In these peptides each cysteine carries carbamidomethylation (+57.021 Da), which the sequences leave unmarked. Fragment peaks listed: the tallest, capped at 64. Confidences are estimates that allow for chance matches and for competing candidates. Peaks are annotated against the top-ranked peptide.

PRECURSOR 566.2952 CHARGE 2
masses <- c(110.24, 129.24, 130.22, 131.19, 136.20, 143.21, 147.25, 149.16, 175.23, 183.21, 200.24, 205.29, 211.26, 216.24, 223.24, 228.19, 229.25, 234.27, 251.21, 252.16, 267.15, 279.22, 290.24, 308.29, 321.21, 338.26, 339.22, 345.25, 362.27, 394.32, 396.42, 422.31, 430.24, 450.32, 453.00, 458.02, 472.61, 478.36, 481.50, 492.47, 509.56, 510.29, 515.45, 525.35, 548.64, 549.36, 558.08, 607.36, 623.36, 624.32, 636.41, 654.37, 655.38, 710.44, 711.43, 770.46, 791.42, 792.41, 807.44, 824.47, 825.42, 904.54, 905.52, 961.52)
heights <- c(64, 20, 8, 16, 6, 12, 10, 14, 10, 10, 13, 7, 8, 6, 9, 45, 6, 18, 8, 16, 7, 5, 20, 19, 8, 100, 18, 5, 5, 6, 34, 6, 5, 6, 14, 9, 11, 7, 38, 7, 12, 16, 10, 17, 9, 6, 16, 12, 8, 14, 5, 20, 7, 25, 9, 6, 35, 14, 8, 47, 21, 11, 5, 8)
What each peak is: {"110.24": "imm. H", "129.24": "y1-H2O+", "136.20": "imm. Y", "147.25": "y1+", "200.24": "a2+", "211.26": "b2-NH3+", "216.24": "y2-H2O+", "228.19": "b2+", "234.27": "y2+", "345.25": "y3-NH3+", "362.27": "y3+", "396.42": "y6++", "450.32": "a4+", "453.00": "y7++", "478.36": "b4+", "525.35": "y4+", "607.36": "b5+", "636.41": "y5-H2O+", "654.37": "y5+", "655.38": "y5+ iso1", "770.46": "b6+", "791.42": "y6+", "792.41": "y6+ iso1", "904.54": "y7+", "905.52": "y7+ iso1"}
Rank 1: LNIHEYQSK, very high
Share of listed intensity explained: 40%; Backbone bonds with an ion: 7 of 8; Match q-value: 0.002

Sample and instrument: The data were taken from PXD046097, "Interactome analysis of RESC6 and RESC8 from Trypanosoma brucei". The biological material was derived from Trypanosoma brucei. Digestion protease: trypsin. The spectra come from Orbitrap Fusion Lumos, and fragmentation was by HCD. Fragment m/z values are accurate only to about 0.5.